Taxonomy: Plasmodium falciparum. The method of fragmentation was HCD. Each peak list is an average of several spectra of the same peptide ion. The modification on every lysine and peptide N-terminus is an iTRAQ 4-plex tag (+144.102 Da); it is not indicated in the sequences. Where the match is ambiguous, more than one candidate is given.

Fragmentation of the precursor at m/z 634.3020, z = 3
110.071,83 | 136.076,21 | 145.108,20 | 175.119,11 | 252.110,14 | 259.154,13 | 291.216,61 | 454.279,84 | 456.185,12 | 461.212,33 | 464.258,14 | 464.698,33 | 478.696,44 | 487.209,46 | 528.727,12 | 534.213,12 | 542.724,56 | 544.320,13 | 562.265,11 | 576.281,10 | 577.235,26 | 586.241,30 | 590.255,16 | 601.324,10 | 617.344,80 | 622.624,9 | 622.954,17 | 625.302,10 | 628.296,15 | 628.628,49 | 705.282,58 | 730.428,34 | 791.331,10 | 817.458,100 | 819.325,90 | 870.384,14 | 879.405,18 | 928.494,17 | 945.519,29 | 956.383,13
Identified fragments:
ion	m/z
y1	291.216
y2	454.279
y3	617.344
y4	730.428
y5	817.458
y6	945.519
b1	259.154
b3	461.212
b4	590.255
b5	705.282
b6	819.325
b7	956.383
b7(2+)	478.696
b8(2+)	542.724
b9(2+)	586.241
y6-NH3	928.494
y6-H2O(2+)	464.258
b8-NH3(2+)	534.213
b9-H2O(2+)	577.235
a4	562.265
a6	791.331
precursor-H2O(3+)	628.296
precursor-NH3(3+)	628.628
internal-NH	252.110
H immonium	110.071
Y immonium	136.076
cleaved tag	145.108
Match: NSDEDNHQSLYYK (prob. 0.99)
Mods: only the fixed ones
Calculated monoisotopic mass: 1899.8843 Da
Share of listed intensity explained: 83%
Bond coverage: 11 of 12
Residues whose order the peaks leave open: S2-D3